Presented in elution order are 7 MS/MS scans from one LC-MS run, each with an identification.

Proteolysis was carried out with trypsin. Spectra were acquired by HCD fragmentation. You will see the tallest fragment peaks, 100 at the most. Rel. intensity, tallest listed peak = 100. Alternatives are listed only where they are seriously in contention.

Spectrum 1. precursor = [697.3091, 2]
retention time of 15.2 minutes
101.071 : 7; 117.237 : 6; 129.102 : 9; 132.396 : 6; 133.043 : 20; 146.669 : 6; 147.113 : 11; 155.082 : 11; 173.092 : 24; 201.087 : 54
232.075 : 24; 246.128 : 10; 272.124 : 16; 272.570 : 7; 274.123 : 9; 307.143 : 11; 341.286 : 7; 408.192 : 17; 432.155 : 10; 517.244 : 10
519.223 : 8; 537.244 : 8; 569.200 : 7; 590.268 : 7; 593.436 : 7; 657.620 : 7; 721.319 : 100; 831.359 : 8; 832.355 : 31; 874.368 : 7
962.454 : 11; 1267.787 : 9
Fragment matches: {"y1 +K": 147.11, "y2 +C[+57.0215]": 307.14, "y3 +T": 408.19, "y6 +PSE": 721.32, "y8 +LQ": 962.45, "b2 +AE": 201.09, "b3 +A": 272.12, "b4 +C[+57.0215]": 432.16, "y1-H2O": 129.10, "y4-H2O": 519.22, "y7-H2O": 831.36, "y7-NH3": 832.36, "a2": 173.09, "internal-AC[+57.0215]": 232.08, "internal-C[+57.0215]L-CO": 246.13, "internal-C[+57.0215]L": 274.12, "immonium Q": 101.07, "immonium C(cam)": 133.04}
Sequence: AEAC[+57.0215]LQPSETC[+57.0215]K - confident
Modified residues: carbamidomethylation on C4 and carbamidomethylation on C11
Molecular formula: C55H92N16O22S2
Mass error: +1.6 ppm
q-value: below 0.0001

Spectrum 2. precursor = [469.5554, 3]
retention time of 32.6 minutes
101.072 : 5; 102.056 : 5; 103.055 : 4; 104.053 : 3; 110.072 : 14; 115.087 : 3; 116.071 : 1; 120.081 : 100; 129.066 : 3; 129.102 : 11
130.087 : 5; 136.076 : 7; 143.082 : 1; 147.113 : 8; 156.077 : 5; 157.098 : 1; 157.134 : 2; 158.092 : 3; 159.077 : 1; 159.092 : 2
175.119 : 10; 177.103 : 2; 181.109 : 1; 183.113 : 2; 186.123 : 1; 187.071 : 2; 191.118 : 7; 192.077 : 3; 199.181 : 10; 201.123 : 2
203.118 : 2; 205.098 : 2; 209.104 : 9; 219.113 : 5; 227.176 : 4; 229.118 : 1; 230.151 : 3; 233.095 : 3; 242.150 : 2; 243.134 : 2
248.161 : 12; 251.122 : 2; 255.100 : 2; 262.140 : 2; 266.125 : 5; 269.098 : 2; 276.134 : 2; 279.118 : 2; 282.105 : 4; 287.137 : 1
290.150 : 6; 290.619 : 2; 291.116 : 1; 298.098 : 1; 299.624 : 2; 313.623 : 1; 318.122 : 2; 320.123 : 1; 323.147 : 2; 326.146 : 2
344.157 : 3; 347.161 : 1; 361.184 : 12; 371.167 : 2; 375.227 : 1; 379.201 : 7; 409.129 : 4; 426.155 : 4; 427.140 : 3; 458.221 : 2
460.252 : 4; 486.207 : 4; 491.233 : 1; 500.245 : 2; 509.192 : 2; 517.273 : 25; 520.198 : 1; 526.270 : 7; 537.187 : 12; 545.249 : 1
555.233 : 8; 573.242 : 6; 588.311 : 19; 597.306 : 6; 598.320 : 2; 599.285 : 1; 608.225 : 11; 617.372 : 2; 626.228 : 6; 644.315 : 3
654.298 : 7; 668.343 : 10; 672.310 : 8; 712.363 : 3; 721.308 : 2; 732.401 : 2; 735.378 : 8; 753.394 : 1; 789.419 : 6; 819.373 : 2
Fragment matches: {"y1 +K": 147.11, "y2 +T": 248.16, "y3 +M": 379.20, "y4 +F": 526.27, "y5 +A": 597.31, "y6 +A": 668.34, "b3 +EC[+57.0215]H": 427.14, "b5(2+) +QA": 313.62, "y1-H2O": 129.10, "y1-NH3": 130.09, "y2-H2O": 230.15, "y2-NH3(2+)": 116.07, "y5-H2O(2+)": 290.15, "b3-H2O": 409.13, "b4-H2O": 537.19, "b4-H2O(2+)": 269.10, "b5-H2O": 608.23, "b6-H2O": 721.31, "a1": 102.06, "internal-AA-CO": 115.09, "internal-AA": 143.08, "internal-AF-CO": 191.12, "internal-MT-CO": 205.10, "internal-AF": 219.11, "internal-MT": 233.10, "internal-FM-CO": 251.12, "internal-HQ": 266.13, "internal-FM": 279.12, "internal-C[+57.0215]H": 298.10, "internal-C[+57.0215]HQ": 426.16, "immonium Q": 101.07, "immonium M": 104.05, "immonium H": 110.07, "immonium F": 120.08}
Sequence: EC[+57.0215]HQAIAAFMTK - probable
Modified residues: carbamidomethylation on C2
Molecular formula: C60H95N17O18S2
Mass error: -2.7 ppm
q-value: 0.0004

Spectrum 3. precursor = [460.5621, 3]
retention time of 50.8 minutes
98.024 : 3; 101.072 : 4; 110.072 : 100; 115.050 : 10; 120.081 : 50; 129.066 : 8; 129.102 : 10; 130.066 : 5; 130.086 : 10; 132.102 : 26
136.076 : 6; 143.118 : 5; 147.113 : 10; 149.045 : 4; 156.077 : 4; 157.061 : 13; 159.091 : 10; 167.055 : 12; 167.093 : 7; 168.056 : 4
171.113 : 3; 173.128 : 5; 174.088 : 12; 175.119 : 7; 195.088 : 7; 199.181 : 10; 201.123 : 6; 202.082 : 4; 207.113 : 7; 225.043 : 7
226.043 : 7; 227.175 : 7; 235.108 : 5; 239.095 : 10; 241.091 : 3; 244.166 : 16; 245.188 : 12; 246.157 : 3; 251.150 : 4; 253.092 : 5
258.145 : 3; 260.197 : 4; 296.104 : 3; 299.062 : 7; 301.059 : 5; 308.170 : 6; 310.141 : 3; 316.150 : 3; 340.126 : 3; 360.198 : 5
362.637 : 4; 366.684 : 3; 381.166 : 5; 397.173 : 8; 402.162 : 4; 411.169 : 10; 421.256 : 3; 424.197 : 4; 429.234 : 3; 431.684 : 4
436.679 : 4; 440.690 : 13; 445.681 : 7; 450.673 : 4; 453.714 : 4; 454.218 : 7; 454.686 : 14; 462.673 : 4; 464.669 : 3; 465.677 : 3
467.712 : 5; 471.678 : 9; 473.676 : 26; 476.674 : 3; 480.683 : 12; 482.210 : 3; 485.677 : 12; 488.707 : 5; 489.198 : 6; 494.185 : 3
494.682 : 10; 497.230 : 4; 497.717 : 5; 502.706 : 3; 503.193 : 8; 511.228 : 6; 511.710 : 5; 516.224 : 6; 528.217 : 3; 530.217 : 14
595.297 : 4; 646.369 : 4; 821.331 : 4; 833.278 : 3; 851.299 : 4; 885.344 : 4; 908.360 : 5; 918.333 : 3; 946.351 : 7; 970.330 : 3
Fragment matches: {"y1 +L": 132.10, "y2 +L": 245.19, "b2 +NS": 202.08, "b8": 885.34, "b9(2+) +H": 511.71, "y2-H2O": 227.18, "b9-H2O(2+)": 502.71, "b9-NH3(2+)": 503.19, "a2": 174.09, "internal-GHL": 308.17, "internal-SDH": 340.13, "internal-WGH": 381.17, "internal-GHLL": 421.26, "immonium H": 110.07, "immonium W": 159.09}
Sequence: NSSDHTWGHLLL - probable
Modified residues: none
Molecular formula: C61H90N18O19
Mass error: +1.1 ppm
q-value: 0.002

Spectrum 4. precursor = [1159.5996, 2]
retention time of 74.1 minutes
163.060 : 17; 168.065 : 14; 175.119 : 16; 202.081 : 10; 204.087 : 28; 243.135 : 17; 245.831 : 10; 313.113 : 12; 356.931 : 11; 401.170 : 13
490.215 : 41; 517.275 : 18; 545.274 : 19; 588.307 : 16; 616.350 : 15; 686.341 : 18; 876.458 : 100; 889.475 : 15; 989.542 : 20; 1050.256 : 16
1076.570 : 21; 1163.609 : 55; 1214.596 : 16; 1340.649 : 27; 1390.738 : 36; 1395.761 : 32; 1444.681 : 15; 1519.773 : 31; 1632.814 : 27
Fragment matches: {"y1 +R": 175.12, "y4 +ENV": 517.28, "y5 +V": 616.35, "y7 +PY": 876.46, "y8 +L": 989.54, "y9 +S": 1076.57, "y10 +S": 1163.61, "y12 +NL": 1390.74, "y13 +E": 1519.77, "b2 +LE": 243.14, "b6": 686.34, "internal-NS": 202.08}
Sequence: LEINSELENLSSLPYVENVR - confident
Modified residues: none
Molecular formula: C101H164N26O36
Mass error: +1.9 ppm
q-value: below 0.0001

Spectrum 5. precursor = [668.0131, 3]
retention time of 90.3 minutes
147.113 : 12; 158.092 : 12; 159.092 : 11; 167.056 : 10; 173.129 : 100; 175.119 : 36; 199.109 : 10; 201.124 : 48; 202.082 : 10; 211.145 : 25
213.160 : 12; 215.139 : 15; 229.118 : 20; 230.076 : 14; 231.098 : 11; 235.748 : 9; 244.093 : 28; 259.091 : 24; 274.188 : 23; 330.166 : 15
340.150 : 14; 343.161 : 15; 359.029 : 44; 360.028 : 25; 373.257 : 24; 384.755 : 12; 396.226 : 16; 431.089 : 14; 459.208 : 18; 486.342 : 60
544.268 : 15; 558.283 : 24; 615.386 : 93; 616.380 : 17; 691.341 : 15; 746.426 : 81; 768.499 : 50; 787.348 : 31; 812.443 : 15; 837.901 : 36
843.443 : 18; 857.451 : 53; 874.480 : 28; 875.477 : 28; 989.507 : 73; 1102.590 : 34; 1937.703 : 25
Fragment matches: {"y1 +R": 175.12, "y2 +V": 274.19, "y3 +V": 373.26, "y4 +L": 486.34, "y5 +E": 615.39, "y6 +M": 746.43, "y7 +Q": 874.48, "y8 +D": 989.51, "y9 +L": 1102.59, "b2 +SL": 201.12, "b3 +E": 330.17, "b4 +E": 459.21, "b5 +V": 558.28, "b7 +ND": 787.35, "y1-NH3": 158.09, "y7-NH3": 857.45, "a2": 173.13, "internal-ND-CO": 202.08, "internal-LV": 213.16, "internal-EV": 229.12, "internal-ND": 230.08, "internal-EE-CO": 231.10, "internal-DQ": 244.09, "internal-EE": 259.09, "internal-EVN": 343.16, "y7 M+1": 875.48}
Sequence: SLEEVNDLLDQMELVVR - confident
Modified residues: none
Molecular formula: C85H144N22O31S
Mass error: +4.3 ppm
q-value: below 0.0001

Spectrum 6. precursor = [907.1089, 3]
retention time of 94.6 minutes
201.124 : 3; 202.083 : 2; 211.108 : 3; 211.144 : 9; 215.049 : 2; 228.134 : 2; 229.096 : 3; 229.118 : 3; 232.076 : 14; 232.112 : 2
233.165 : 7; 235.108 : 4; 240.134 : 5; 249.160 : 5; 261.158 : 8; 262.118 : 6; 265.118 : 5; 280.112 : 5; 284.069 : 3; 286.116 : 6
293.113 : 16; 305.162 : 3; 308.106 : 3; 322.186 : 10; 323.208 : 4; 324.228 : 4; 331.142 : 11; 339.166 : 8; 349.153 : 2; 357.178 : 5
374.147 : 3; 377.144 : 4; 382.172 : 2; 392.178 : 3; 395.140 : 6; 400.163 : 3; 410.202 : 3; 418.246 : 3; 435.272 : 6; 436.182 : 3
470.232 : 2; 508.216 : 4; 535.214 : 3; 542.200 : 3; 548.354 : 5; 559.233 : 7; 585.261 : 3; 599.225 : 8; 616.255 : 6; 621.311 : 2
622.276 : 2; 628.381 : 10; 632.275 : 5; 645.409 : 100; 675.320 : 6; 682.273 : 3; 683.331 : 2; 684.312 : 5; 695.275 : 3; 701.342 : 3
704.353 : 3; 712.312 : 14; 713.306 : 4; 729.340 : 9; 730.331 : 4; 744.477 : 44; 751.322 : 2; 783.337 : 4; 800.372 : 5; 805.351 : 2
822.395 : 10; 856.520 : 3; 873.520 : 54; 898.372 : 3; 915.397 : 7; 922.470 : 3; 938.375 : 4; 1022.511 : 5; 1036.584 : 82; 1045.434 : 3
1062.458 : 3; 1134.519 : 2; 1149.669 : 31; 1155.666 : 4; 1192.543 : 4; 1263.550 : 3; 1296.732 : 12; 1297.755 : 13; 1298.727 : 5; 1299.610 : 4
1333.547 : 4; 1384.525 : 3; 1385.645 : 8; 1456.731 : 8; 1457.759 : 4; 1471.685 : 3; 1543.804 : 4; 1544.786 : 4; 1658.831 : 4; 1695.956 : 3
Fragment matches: {"y2 +FR": 322.19, "y3 +L": 435.27, "y4 +L": 548.35, "y5 +P": 645.41, "y5(2+)": 323.21, "y6 +V": 744.48, "y7 +E": 873.52, "y8 +Y": 1036.58, "y9 +L": 1149.67, "y10 +F": 1296.73, "y12 +SC[+57.0215]": 1543.80, "b2 +AC[+57.0215]": 232.08, "b3 +V": 331.14, "b5 +NN": 559.23, "b6 +G": 616.26, "b7 +I": 729.34, "b8 +A": 800.37, "b9 +D": 915.40, "b10 +F": 1062.46, "b12 +NS": 1263.55, "y2-NH3": 305.16, "y3-NH3": 418.25, "y5-NH3": 628.38, "b5-NH3": 542.20, "b6-NH3": 599.23, "b7-NH3": 712.31, "b8-NH3": 783.34, "b9-NH3": 898.37, "b10-NH3": 1045.43, "a7": 701.34, "internal-EV-CO": 201.12, "internal-NS": 202.08, "internal-EV-H2O": 211.11, "internal-PL": 211.14, "internal-EV": 229.12, "internal-FL-CO": 233.17, "internal-FL": 261.16, "internal-FN": 262.12, "internal-YE-CO": 265.12, "internal-C[+57.0215]F-CO": 280.11, "internal-NNG": 286.12, "internal-YE": 293.11, "internal-C[+57.0215]F": 308.11, "internal-PLL": 324.23, "internal-FNS": 349.15, "internal-GIAD": 357.18, "internal-C[+57.0215]VN": 374.15, "internal-DFN": 377.14, "internal-SC[+57.0215]F": 395.14}
Sequence: AC[+57.0215]VNNGIADFNSC[+57.0215]FLYEVPLLFR - confident
Modified residues: carbamidomethylation on C2 and carbamidomethylation on C13
Molecular formula: C123H183N31O35S2
Mass error: +4.2 ppm
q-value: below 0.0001

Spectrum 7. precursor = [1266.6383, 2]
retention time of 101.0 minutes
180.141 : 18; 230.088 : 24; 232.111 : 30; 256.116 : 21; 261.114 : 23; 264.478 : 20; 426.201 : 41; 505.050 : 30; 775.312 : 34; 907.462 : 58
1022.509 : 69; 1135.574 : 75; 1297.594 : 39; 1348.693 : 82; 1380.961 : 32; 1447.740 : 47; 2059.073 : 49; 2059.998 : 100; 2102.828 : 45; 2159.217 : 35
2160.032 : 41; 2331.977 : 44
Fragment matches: {"y8": 907.46, "y9 +D": 1022.51, "y10 +I": 1135.57, "y12 +NV": 1348.69, "y13 +V": 1447.74, "y19": 2160.03, "a2": 232.11}
Sequence: QMITPVNDWVNVIDTALSSC[+57.0215]IR - probable
Modified residues: carbamidomethylation on C20
Molecular formula: C109H178N30O35S2
Mass error: +4.3 ppm
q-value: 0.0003